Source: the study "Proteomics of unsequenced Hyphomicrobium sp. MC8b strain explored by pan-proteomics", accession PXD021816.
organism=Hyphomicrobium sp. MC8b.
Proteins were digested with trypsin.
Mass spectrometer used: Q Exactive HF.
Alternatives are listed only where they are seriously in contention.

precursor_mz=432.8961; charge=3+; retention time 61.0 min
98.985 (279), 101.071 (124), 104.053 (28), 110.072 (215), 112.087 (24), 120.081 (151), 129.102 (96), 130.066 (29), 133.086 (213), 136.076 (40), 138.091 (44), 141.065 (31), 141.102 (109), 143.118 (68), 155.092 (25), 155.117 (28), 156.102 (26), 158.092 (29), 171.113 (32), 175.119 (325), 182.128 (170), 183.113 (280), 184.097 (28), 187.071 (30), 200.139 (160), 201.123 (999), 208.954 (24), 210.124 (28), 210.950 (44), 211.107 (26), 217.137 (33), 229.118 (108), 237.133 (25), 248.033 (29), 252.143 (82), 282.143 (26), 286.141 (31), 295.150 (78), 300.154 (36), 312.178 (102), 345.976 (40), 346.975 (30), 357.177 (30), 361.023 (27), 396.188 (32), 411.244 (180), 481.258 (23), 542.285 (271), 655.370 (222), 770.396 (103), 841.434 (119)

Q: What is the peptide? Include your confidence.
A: DLQVADIMVHR
Estimated confidence: very high, 99%

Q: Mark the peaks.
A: y1 175.119; y2 312.178; y3 411.244; y4 542.285; y5 655.370; y6 770.396; y7 841.434; b2 229.118; b3 357.177; y1-NH3 158.092; y2-NH3 295.150; b2-H2O 211.107; a2 201.123; internal VA-CO 143.118; internal VA 171.113; internal AD 187.071; internal VH 237.133; internal VAD 286.141; internal ADI 300.154; internal IMVH 481.258; immonium Q 101.071; immonium M 104.053; immonium H 110.072; immonium R-NH3 112.087

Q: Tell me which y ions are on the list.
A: y1, y2, y3, y4, y5, y6 and y7.

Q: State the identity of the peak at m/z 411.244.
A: For m/z 411.244, the assignment is y3: the last 3 residues (VHR), charge 1+.

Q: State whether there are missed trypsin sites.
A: None.